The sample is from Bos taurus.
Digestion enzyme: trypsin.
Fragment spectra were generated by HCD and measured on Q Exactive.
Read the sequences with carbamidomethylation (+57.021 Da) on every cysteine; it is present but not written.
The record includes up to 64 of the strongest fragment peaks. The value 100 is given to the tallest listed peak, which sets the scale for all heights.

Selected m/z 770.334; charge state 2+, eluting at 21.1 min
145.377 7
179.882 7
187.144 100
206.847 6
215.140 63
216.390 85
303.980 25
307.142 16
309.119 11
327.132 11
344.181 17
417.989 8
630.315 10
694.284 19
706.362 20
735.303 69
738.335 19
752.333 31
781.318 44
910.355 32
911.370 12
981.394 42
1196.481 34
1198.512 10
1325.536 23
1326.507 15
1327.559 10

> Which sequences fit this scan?
- TLESQAESGSNECK, 0.99

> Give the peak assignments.
187.144 a2+
215.140 b2+
307.142 y2+
344.181 b3+
630.315 b6+
694.284 y6+
781.318 y7+
910.355 y8+
981.394 y9+
1196.481 y11+
1325.536 y12+